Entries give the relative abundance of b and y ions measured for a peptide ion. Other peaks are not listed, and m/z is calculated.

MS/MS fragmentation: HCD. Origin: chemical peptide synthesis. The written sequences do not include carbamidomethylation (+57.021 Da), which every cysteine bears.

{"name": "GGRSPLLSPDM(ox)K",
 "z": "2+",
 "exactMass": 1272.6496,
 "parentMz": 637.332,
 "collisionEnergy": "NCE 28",
 "mass": [147.113, 271.151, 294.148, 358.183, 384.722, 409.175, 433.248, 490.762, 506.228, 564.279, 568.320, 580.311, 593.260, 681.404, 706.344, 768.436, 819.428, 916.481, 980.516, 1003.513, 1127.551],
 "I": [130, 100, 900, 80, 10, 40, 20, 40, 560, 40, 150, 20, 410, 610, 80, 740, 10, 50, 1000, 50, 130],
 "assignment": ["y1", "b3", "y2", "b4", "b8^2+", "y3", "b9^2+", "b10^2+", "y4", "b11^2+", "b6", "y10^2+", "y5", "b7", "y6", "b8", "y7", "y8", "b10", "y9", "b11"]}

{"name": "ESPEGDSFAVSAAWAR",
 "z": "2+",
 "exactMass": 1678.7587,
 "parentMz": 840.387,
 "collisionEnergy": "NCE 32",
 "mass": [175.119, 217.082, 246.156, 314.135, 432.235, 443.177, 503.272, 574.310, 615.226, 661.342, 702.258, 732.349, 760.410, 775.865, 831.447, 849.326, 920.363, 978.516, 1065.548, 1180.575, 1237.596, 1366.639, 1463.691],
 "I": [220, 40, 140, 50, 220, 30, 340, 350, 100, 1000, 20, 740, 650, 20, 850, 20, 20, 470, 640, 230, 710, 270, 130],
 "assignment": ["y1", "b2", "y2", "b3", "y3", "b4", "y4", "y5", "b6", "y6", "b7", "y14^2+", "y7", "y15^2+", "y8", "b8", "b9", "y9", "y10", "y11", "y12", "y13", "y14"]}

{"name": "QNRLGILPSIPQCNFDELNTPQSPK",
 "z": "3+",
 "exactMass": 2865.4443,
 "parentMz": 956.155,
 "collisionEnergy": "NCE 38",
 "mass": [147.113, 243.109, 244.166, 285.161, 329.182, 331.198, 341.703, 399.210, 459.256, 512.294, 556.309, 569.315, 657.357, 682.399, 771.400, 795.484, 884.484, 892.536, 979.568, 991.991, 1013.526, 1092.652, 1128.553, 1275.622, 1549.695],
 "I": [210, 40, 510, 50, 30, 510, 30, 120, 50, 50, 1000, 160, 240, 490, 220, 590, 140, 40, 480, 30, 140, 290, 170, 70, 60],
 "assignment": ["y1", "b2", "y2", "b5^2+", "y6^2+", "y3", "b6^2+", "b3", "y4", "b4", "y5", "b5", "y6", "b6", "y7", "b7", "y8", "b8", "b9", "b17^2+", "y9", "b10", "y10", "y11", "y13"]}

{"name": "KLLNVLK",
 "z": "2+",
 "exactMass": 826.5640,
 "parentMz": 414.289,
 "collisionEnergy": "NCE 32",
 "mass": [147.113, 242.186, 260.197, 355.270, 359.265, 469.313, 473.308, 568.382, 586.392, 681.466, 699.476],
 "I": [1000, 234, 702, 85, 234, 170, 298, 532, 957, 128, 957],
 "assignment": ["y1", "b2", "y2", "b3", "y3", "b4", "y4", "b5", "y5", "b6", "y6"]}

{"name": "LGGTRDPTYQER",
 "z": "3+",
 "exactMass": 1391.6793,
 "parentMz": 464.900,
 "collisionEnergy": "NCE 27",
 "mass": [171.113, 175.119, 298.145, 300.659, 304.162, 397.196, 432.220, 583.283, 595.283, 600.310, 611.794, 640.305, 696.331, 793.384, 798.410],
 "I": [40, 30, 20, 20, 10, 20, 50, 20, 80, 20, 260, 1000, 10, 40, 20],
 "assignment": ["b2", "y1", "y4^2+", "b6^2+", "y2", "y6^2+", "y3", "y9^2+", "y4", "b6", "y10^2+", "y11^2+", "y5", "y6", "b8"]}

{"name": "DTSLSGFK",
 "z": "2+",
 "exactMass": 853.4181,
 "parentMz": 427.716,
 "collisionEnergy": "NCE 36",
 "mass": [147.113, 217.082, 294.181, 351.203, 438.235, 551.319, 638.351, 739.398],
 "I": [500, 150, 360, 380, 1000, 290, 630, 20],
 "assignment": ["y1", "b2", "y2", "y3", "y4", "y5", "y6", "y7"]}

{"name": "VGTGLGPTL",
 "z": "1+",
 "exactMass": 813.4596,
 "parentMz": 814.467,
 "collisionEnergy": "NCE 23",
 "mass": [233.150, 315.166, 330.202, 387.224, 428.250, 485.272, 500.308, 557.329, 582.325, 658.377, 683.372, 715.398],
 "I": [20, 20, 590, 1000, 300, 380, 260, 340, 20, 300, 380, 120],
 "assignment": ["y2", "b4", "y3", "y4", "b5", "b6", "y5", "y6", "b7", "y7", "b8", "y8"]}

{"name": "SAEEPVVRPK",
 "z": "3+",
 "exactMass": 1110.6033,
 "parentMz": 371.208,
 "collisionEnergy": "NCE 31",
 "mass": [147.113, 159.076, 244.166, 250.171, 288.119, 299.705, 348.232, 400.267, 417.162, 499.335, 514.214, 598.404, 695.456, 824.499],
 "I": [40, 390, 120, 20, 60, 20, 790, 310, 40, 1000, 10, 600, 930, 50],
 "assignment": ["y1", "b2", "y2", "y4^2+", "b3", "y5^2+", "y6^2+", "y3", "b4", "y4", "b5", "y5", "y6", "y7"]}

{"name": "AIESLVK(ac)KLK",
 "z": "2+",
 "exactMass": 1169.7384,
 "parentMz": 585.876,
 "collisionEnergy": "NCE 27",
 "mass": [147.113, 185.128, 260.197, 314.171, 385.779, 388.292, 401.203, 429.295, 493.816, 514.287, 550.358, 558.397, 613.356, 657.466, 770.550, 783.461, 857.582, 986.624, 1024.640],
 "I": [150, 490, 110, 110, 40, 80, 110, 100, 760, 70, 230, 250, 40, 440, 200, 80, 570, 1000, 180],
 "assignment": ["y1", "b2", "y2", "b3", "y6^2+", "y3", "b4", "y7^2+", "y8^2+", "b5", "y9^2+", "y4", "b6", "y5", "y6", "b7", "y7", "y8", "b9"]}